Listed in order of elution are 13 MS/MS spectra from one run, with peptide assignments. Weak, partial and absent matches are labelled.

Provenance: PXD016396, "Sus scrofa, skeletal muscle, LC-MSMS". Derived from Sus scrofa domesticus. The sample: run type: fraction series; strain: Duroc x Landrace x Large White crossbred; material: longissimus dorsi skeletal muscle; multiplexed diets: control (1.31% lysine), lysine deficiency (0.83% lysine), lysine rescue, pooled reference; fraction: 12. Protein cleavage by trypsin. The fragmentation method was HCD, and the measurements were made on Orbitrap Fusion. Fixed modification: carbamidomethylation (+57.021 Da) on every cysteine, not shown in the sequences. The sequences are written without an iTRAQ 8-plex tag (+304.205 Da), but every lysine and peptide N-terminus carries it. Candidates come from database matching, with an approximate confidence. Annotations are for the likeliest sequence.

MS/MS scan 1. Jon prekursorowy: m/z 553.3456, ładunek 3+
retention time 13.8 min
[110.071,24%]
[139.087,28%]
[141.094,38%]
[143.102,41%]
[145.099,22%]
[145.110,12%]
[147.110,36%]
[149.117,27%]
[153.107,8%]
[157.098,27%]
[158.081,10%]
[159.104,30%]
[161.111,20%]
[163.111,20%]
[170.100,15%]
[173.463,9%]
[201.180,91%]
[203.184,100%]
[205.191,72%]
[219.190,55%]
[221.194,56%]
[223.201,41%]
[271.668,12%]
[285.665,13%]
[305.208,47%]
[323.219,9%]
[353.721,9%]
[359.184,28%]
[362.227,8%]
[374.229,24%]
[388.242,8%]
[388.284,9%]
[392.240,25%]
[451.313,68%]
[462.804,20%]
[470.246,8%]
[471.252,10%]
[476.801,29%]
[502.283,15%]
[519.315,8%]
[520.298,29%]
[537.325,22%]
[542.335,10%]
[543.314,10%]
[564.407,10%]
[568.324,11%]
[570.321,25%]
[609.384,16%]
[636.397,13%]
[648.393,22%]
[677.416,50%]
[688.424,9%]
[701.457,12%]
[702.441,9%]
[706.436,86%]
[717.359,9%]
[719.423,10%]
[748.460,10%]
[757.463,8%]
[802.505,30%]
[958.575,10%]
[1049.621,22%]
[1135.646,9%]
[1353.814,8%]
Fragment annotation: -
Suggested sequence: unassigned
Precursor neutral mass: 1657.015 Da

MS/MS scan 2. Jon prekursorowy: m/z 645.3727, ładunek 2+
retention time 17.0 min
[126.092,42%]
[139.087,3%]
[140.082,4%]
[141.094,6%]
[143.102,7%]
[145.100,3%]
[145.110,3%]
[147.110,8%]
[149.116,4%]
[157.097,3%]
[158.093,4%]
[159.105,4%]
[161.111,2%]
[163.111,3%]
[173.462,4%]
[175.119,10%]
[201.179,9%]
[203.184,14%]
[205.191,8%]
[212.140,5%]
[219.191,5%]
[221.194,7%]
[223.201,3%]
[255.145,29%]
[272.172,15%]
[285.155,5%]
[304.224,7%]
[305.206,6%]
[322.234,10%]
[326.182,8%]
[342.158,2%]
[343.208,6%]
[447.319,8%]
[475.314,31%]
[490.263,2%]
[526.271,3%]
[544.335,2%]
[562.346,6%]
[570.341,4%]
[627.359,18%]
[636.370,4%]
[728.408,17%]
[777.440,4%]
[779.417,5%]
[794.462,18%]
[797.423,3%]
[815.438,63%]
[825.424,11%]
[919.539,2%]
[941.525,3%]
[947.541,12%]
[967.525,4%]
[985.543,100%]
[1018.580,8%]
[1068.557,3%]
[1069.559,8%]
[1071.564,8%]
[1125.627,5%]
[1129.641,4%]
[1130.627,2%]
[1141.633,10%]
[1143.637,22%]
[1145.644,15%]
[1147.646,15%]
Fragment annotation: -
Suggested sequence: no peptide assigned
Precursor neutral mass: 1288.731 Da

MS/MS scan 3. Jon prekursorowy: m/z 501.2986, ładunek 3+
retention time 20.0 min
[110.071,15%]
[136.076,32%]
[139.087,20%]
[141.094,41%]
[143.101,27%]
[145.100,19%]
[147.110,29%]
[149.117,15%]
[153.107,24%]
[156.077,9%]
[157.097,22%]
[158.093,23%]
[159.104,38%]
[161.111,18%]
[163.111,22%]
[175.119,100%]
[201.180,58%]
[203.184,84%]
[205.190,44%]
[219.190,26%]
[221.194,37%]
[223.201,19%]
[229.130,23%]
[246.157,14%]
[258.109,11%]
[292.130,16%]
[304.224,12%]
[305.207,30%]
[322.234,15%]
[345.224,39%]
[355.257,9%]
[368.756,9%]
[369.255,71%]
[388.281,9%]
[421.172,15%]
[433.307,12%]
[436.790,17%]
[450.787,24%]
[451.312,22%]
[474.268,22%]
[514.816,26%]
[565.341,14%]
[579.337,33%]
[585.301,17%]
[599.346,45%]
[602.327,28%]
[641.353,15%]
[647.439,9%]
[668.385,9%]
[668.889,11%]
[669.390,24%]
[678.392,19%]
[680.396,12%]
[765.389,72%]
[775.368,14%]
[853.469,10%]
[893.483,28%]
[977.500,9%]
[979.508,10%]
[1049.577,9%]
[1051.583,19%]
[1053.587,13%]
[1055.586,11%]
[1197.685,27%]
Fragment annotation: y1 at 175.119; y6 at 765.389; b1^2 at 369.255; b5-NH3^2 at 599.346; y3 at 345.224; b4^2 at 579.337; imm(Y) at 136.076; y5 at 602.327; b5-NH3 at 1197.685; b3^2 at 514.816; b2^2 at 450.787; y1-NH3 at 158.093; y4 at 474.268; y5-NH3 at 585.301; int. YQE at 421.172
Suggested sequence: KYQEGIR
Probability: 0.75
Could also be: none close
Precursor neutral mass: 1500.874 Da

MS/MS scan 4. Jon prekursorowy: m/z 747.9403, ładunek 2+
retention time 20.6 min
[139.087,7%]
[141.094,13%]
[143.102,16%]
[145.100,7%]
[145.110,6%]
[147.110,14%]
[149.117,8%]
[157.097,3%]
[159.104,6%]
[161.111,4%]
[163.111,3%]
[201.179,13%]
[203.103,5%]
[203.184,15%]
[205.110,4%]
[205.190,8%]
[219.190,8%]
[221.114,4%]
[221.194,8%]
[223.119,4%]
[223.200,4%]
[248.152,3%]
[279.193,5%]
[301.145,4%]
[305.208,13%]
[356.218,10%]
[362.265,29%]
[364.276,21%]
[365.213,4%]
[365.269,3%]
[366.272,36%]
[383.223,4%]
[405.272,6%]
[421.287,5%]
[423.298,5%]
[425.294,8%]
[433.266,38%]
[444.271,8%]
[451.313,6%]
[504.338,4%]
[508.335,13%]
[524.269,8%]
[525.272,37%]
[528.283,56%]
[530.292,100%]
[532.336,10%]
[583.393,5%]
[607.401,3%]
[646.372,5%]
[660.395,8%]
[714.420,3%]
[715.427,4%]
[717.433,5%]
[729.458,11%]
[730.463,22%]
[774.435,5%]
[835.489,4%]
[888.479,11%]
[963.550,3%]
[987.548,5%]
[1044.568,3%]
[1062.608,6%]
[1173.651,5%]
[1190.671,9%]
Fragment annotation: b2 at 433.266; cleaved tag at 305.208; y2 at 508.335; b3 at 532.336; a2 at 405.272; y1 at 451.313; y8 at 1062.608; b6 at 774.435; b5 at 646.372; b8 at 987.548; a3 at 504.338; b9 at 1044.568; y7 at 963.550
Suggested sequence: GAVGGQRGGK
Probability: 0.60
Could also be: none close
Precursor neutral mass: 1493.866 Da

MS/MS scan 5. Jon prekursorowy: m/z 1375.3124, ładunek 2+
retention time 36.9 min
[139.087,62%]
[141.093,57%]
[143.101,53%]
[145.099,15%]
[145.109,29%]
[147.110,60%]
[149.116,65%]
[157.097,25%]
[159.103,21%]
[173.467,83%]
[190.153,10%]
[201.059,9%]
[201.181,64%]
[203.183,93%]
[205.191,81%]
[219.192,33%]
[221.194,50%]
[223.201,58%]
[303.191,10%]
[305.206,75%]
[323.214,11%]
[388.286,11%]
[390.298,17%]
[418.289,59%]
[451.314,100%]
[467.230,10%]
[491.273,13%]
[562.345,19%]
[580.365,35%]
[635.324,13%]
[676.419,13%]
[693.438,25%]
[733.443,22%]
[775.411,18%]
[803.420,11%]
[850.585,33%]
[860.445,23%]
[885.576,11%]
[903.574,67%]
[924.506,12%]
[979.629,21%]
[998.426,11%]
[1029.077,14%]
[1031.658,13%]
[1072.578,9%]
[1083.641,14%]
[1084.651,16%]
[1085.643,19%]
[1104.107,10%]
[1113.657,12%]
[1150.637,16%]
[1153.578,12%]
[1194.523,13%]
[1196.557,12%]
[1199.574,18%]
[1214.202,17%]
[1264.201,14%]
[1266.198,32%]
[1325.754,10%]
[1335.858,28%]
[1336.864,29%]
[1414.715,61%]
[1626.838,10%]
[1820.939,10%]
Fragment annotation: y1 at 451.314; y5 at 903.574; b6 at 1414.715; b1 at 418.289; b2 at 850.585; y6+i at 1336.864; y6 at 1335.858; y3 at 693.438; b3 at 979.629; y2-H2O at 562.345; a1 at 390.298; b9^2 at 1029.077; y3-NH3 at 676.419
Suggested sequence: LKECCDKPLLEK
Probability: 0.90
Could also be: none close
Elemental formula: C93[13C]28H209N29[15N]4O33S2; Precursor neutral mass: 2748.610 Da

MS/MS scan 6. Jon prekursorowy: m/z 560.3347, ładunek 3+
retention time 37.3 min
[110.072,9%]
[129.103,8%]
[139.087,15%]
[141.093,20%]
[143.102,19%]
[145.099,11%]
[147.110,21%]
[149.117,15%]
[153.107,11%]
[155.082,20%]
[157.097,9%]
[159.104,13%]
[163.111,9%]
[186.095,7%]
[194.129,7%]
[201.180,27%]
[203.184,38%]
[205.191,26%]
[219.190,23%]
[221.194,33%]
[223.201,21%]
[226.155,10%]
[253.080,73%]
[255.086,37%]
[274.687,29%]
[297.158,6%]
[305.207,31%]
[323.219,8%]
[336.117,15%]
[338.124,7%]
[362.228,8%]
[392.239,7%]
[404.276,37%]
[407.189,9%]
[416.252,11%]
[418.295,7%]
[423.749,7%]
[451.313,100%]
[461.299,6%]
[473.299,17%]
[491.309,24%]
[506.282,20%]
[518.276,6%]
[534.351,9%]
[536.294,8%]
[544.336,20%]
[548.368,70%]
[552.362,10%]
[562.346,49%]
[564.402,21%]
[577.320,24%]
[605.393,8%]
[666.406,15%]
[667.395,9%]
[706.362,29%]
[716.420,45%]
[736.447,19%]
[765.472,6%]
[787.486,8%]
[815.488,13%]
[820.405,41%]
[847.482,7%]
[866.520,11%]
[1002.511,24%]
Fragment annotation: y1 at 451.313; b3 at 562.346; b5 at 716.420; b1 at 404.276; b2 at 491.309; y2 at 564.402; b3-H2O at 544.336; y4 at 736.447; b2-H2O at 473.299; b6 at 815.488; a3 at 534.351; y5-H2O^2 at 423.749; y5-NH3 at 847.482
Suggested sequence: VSAPGVQGDLK
Probability: 0.98
Could also be: none close
Elemental formula: C60[13C]14H127N19[15N]2O22; Precursor neutral mass: 1677.982 Da

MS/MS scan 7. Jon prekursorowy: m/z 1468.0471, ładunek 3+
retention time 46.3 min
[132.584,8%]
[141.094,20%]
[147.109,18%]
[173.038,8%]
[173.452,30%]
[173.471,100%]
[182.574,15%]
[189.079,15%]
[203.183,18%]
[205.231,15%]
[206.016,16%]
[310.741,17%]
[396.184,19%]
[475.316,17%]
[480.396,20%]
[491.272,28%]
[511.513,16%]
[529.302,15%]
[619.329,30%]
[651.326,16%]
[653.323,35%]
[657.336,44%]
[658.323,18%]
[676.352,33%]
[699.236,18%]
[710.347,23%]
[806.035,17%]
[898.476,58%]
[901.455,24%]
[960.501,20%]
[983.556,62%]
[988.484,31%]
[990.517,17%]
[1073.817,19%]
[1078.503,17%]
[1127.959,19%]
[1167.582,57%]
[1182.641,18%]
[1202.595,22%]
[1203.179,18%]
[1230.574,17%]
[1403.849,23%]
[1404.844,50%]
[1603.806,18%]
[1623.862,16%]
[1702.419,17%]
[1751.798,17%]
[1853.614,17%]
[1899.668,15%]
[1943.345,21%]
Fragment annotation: -
Suggested sequence: unassigned
Precursor neutral mass: 4401.119 Da

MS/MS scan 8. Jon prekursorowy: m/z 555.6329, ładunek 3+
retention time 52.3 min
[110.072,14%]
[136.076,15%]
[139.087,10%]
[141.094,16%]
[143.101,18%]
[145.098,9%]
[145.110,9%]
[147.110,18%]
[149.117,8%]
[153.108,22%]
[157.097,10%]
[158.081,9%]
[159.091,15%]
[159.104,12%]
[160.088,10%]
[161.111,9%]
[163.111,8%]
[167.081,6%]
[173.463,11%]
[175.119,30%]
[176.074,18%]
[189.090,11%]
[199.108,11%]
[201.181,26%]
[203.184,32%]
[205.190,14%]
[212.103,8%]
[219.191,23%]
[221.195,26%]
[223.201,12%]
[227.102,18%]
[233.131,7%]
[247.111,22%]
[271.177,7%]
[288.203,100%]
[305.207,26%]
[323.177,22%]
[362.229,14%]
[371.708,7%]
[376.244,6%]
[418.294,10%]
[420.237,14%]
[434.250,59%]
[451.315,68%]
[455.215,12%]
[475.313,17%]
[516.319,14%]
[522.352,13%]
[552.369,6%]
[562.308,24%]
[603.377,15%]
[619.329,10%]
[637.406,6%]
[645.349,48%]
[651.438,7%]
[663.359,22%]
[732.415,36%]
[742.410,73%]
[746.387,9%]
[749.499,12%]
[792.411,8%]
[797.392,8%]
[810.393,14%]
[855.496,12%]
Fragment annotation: y2 at 288.203; y6 at 742.410; b1 at 434.250; y5 at 645.349; y1 at 175.119; b2 at 562.308; y5^2 at 323.177; b3 at 663.359; b4 at 810.393; y4 at 516.319; int. PELD at 455.215; y7 at 855.496; y2-NH3 at 271.177; y6^2 at 371.708
Suggested sequence: EQTM[Oxidation]LPELDLR
Probability: 0.99
Could also be: none close
Elemental formula: C64[13C]7H121N18[15N]O24S; Precursor neutral mass: 1663.877 Da

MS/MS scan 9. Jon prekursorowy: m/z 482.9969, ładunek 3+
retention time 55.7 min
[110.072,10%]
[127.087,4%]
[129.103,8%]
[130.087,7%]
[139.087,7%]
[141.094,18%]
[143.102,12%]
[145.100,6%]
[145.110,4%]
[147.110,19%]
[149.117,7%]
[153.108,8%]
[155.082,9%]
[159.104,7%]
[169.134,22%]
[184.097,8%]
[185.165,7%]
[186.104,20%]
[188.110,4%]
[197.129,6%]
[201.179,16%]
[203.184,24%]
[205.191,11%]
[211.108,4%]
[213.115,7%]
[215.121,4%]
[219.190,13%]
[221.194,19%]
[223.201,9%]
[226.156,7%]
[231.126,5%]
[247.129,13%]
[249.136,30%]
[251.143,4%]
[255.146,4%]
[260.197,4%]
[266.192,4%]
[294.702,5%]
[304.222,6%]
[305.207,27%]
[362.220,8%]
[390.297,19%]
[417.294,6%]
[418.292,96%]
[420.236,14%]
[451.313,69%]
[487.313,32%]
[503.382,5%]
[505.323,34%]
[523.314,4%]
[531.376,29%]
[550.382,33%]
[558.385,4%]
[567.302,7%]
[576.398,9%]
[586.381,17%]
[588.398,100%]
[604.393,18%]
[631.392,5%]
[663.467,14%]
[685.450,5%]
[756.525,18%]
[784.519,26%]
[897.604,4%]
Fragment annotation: b3 at 588.398; b1 at 418.292; y1 at 451.313; y2 at 550.382; b2 at 531.376; b5 at 784.519; int. PV-CO at 169.134; a1 at 390.297; a5 at 756.525; y3 at 663.467; int. GP at 155.082; int. PV at 197.129; a2 at 503.382; b4 at 685.450; int. GP-CO at 127.087; b6 at 897.604
Suggested sequence: LLGPVLVK
Probability: 0.95
Could also be: none close
Elemental formula: C55[13C]14H123N15[15N]2O15; Precursor neutral mass: 1445.969 Da

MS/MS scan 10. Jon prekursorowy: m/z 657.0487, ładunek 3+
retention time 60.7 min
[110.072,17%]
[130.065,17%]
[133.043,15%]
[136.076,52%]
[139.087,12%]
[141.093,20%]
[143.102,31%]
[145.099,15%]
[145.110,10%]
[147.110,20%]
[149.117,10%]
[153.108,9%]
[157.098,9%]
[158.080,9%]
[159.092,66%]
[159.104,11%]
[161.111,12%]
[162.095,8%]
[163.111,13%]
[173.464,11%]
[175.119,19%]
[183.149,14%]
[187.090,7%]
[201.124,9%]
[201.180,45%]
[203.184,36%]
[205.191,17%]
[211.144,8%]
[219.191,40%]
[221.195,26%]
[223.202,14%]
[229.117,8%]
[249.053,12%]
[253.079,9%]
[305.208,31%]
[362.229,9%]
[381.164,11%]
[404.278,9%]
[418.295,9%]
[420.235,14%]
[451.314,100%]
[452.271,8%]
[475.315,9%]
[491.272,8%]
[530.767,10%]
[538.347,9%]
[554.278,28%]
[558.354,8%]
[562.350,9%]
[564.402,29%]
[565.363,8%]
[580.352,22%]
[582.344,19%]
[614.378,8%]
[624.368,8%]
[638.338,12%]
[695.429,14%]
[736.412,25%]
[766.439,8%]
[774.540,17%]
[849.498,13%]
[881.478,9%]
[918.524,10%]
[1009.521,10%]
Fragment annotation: y1 at 451.314; imm(W) at 159.092; y2 at 564.402; b4 at 736.412; a3 at 580.352; y4 at 774.540; imm(C(cam)) at 133.043; b5 at 849.498; b6 at 1009.521
Suggested sequence: TTTQLCWPLLK
Probability: 0.80
Could also be: none close
Precursor neutral mass: 1968.124 Da

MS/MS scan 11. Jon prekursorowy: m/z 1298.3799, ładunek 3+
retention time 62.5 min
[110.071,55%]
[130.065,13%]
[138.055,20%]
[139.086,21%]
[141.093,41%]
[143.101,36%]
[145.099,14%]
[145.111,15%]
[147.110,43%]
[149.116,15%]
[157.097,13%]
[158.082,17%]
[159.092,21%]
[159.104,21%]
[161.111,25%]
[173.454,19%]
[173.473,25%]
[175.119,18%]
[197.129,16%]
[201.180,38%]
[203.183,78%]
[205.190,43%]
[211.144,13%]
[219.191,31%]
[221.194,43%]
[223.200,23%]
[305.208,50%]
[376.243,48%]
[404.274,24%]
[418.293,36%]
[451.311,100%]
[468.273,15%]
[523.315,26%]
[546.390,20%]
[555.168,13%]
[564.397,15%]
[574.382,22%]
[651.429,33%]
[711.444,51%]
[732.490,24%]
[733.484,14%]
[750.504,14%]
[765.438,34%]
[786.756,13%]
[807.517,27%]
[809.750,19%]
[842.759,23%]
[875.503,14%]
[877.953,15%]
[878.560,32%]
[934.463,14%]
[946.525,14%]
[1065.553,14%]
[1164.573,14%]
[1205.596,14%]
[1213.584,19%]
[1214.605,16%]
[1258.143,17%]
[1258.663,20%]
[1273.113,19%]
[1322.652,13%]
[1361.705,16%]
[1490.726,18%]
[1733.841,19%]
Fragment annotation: -
Suggested sequence: none found
Precursor neutral mass: 3892.118 Da

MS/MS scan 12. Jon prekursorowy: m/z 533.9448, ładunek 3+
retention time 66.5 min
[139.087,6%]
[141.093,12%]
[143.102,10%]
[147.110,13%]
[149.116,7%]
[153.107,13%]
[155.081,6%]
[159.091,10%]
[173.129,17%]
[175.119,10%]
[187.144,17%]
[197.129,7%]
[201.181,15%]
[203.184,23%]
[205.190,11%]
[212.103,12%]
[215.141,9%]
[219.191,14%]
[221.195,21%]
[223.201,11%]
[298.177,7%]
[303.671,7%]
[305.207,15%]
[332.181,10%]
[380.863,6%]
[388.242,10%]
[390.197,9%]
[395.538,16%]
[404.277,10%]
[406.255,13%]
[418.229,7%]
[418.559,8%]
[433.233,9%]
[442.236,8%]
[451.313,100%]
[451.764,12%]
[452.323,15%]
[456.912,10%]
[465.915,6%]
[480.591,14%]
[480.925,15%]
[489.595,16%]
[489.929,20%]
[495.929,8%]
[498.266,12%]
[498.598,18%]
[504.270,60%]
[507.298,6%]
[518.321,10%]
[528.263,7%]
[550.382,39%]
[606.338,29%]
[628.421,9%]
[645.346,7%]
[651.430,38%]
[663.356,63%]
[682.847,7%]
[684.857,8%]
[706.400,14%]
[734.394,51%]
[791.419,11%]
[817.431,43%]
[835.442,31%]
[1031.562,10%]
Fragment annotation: -
Suggested sequence: no peptide assigned
Precursor neutral mass: 1598.813 Da

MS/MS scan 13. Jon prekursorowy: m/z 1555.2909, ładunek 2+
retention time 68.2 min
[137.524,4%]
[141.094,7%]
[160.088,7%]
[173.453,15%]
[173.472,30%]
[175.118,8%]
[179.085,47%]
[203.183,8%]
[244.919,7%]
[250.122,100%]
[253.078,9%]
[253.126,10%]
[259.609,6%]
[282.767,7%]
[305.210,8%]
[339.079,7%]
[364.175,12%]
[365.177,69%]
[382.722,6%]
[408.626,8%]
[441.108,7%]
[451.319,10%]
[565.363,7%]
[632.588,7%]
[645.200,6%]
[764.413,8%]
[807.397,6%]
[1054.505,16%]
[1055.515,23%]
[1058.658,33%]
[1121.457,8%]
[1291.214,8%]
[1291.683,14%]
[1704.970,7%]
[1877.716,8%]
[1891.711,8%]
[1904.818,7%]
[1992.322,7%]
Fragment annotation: -
Suggested sequence: no reliable match
Precursor neutral mass: 3108.567 Da